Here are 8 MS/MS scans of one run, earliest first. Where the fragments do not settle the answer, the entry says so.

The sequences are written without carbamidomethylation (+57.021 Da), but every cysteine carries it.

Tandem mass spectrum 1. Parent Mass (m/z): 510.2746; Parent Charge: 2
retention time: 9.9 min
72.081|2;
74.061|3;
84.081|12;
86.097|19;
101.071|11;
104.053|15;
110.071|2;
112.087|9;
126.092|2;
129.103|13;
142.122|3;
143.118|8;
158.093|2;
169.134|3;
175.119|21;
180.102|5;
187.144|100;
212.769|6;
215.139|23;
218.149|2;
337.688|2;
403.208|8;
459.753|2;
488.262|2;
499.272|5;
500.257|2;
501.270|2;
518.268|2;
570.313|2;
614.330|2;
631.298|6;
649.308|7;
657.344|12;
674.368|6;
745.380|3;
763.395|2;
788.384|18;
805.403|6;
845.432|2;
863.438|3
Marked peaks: 175.119 y1 +R; 674.368 y6; 337.688 y6++; 805.403 y7 +M; 403.208 y7++; 459.753 y8++ +I; 215.139 b2 +TI; 845.432 b8; 158.093 y1-NH3; 499.272 y4-NH3; 570.313 y5-NH3; 657.344 y6-NH3; 788.384 y7-NH3; 74.061 a1; 187.144 a2; 501.270 precursor-H2O++; 86.097 immonium L/I; 101.071 immonium Q; 104.053 immonium M; 112.087 immonium R-NH3
Best hit: TIMSAGQRR
Confidence in the match: 0.75
Close rivals: anything else - 0.25

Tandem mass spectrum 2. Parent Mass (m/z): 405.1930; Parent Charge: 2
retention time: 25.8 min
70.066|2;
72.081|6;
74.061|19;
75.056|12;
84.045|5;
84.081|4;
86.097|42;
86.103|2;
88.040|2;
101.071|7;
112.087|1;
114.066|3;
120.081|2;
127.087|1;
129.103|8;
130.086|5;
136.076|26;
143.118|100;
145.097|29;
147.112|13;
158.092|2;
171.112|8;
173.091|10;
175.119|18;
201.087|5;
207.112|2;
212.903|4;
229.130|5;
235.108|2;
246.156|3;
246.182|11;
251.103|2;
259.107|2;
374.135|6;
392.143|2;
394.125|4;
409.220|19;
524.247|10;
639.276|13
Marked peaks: 175.119 y1 +R; 246.156 y2 +A; 409.220 y3 +Y; 524.247 y4 +D; 639.276 y5 +D; 171.112 b2 +GI; 158.092 y1-NH3; 229.130 y2-NH3; 143.118 a2; 207.112 internal YA-CO; 235.108 internal YA; 394.125 internal DDY; 86.097 immonium L/I; 88.040 immonium D; 112.087 immonium R-NH3; 136.076 immonium Y
Best hit: GIDDYAR
Confidence in the match: 0.90
Close rivals: none
Modifications: none; Chemical formula: C34H52N10O13; Mass error: -0.1 ppm; Intensity explained: 62%; Residues whose order the peaks leave open: G1-I2

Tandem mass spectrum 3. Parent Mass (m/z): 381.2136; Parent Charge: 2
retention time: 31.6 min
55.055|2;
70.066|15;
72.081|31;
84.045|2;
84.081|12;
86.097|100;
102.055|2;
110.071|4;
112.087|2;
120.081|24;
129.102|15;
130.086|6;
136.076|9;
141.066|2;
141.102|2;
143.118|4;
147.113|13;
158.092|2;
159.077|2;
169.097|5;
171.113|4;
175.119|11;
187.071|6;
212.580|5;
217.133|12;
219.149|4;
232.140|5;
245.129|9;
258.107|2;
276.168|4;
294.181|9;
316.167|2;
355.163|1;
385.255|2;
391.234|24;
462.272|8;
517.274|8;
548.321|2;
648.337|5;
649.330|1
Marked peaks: 147.113 y1 +K; 294.181 y2 +F; 391.234 y3 +P; 462.272 y4 +A; 648.337 y6 +GE; 171.113 b2 +LG; 129.102 y1-H2O; 130.086 y1-NH3; 143.118 a2; 141.102 internal AP-CO; 159.077 internal GE-CO; 169.097 internal AP; 187.071 internal GE; 217.133 internal PF-CO; 245.129 internal PF; 258.107 internal GEA; 316.167 internal APF; 355.163 internal GEAP; 70.066 immonium P; 84.045 immonium E-H2O; 84.081 immonium K-NH3; 86.097 immonium L/I; 102.055 immonium E; 120.081 immonium F
Best hit: LGEAPFK
Confidence in the match: 0.95
Close rivals: none
Modifications: none; Chemical formula: C36H56N8O10; Mass error: +0.9 ppm; Intensity explained: 75%; Residues whose order the peaks leave open: none

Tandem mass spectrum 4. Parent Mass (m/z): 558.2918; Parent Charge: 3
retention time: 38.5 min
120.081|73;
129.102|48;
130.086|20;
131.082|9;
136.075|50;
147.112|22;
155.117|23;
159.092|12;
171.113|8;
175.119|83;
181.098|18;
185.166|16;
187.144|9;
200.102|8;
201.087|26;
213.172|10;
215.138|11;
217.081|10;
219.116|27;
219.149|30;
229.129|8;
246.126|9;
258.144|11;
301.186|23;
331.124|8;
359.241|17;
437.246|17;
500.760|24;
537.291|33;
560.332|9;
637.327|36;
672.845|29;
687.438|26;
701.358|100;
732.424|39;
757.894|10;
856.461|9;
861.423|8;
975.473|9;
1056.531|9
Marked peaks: 175.119 y1 +R; 359.241 y3 +IA; 437.246 y8++; 537.291 y10++ +AE; 637.327 y12++ +AE; 672.845 y13++ +A; 701.358 y14++ +G; 757.894 y15++ +L; 229.129 y2-NH3; 856.461 y8-NH3; 1056.531 y10-NH3; 131.082 a2; 200.102 internal GAA
Best hit: GTLGAAEAESARAEIAR
Confidence in the match: 0.99
Close rivals: none
Modifications: none; Chemical formula: C68H117N23O26; Mass error: -0.3 ppm; Intensity explained: 39%; Residues whose order the peaks leave open: G1-T2, A6-E7, A8-E9, S10-E14, I15-A16

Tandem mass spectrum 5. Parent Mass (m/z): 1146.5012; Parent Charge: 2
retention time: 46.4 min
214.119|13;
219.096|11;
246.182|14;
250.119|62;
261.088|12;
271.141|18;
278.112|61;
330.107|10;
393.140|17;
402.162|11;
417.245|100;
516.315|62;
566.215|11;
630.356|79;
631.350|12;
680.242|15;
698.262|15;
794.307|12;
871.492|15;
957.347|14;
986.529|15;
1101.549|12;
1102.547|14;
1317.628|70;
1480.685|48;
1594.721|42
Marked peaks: none made
Best hit: not identified

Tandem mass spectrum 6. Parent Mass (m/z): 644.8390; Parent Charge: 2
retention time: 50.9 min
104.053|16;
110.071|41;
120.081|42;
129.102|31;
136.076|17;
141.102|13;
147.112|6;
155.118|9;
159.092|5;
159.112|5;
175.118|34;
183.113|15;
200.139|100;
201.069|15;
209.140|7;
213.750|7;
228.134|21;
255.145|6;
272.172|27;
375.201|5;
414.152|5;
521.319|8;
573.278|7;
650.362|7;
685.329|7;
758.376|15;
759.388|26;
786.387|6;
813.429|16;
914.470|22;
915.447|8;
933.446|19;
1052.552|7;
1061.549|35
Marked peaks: 147.112 y1 +K; 521.319 y4 +AFR; 650.362 y5 +E; 813.429 y6 +Y; 914.470 y7 +T; 1061.549 y8 +F; 228.134 b2 +NI; 375.201 b3 +F; 129.102 y1-H2O; 200.139 a2; 120.081 immonium F; 136.076 immonium Y
Best hit: NIFTYEAFRK
Confidence in the match: 0.98
Close rivals: none
Modifications: none; Chemical formula: C61H89N15O16; Mass error: +1.8 ppm; Intensity explained: 51%; Residues whose order the peaks leave open: N1-I2, A7-R9

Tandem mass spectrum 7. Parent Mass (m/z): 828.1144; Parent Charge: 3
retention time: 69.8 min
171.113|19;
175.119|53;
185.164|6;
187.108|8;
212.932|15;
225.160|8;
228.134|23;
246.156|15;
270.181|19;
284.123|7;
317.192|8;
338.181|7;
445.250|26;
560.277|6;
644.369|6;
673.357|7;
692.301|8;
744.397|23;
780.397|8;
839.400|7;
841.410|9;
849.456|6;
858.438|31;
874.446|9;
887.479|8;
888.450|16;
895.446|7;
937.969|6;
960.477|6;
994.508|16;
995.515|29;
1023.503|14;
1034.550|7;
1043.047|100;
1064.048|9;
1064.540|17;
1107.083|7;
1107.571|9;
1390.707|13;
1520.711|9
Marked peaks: 175.119 y1 +R; 644.369 y6; 1520.711 y15; 888.450 y17++ +VR; 937.969 y18++ +V; 994.508 y19++ +I; 1043.047 y20++ +P; 1107.083 y21++ +Q; 171.113 b2 +GL; 270.181 b3 +V; 1034.550 y20-NH3++; 228.134 internal VQ
Best hit: GLVQPIVVRPNGMAGGYEIVAGER
Confidence in the match: 0.90
Close rivals: none
Modifications: none; Chemical formula: C109H180N32O32S; Mass error: +2.1 ppm; Intensity explained: 46%; Residues whose order the peaks leave open: G1-L2, V8-R9, P10-E18, I19-E23

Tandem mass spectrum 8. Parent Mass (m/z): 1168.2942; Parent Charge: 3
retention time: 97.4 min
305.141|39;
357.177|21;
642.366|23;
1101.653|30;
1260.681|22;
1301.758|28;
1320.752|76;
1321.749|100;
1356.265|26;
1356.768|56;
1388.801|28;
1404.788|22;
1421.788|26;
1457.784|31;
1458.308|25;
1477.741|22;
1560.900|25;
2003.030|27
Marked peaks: none made
Best hit: unknown

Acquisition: Material from Hyphomicrobium sp. MC8b was analysed. Recorded for this sample: strain: MC8b; material: cells; medium: mineral minimal medium; time: exponential phase; genome: PRJEB40967. The peptides result from digestion with trypsin. Recorded on Q Exactive HF.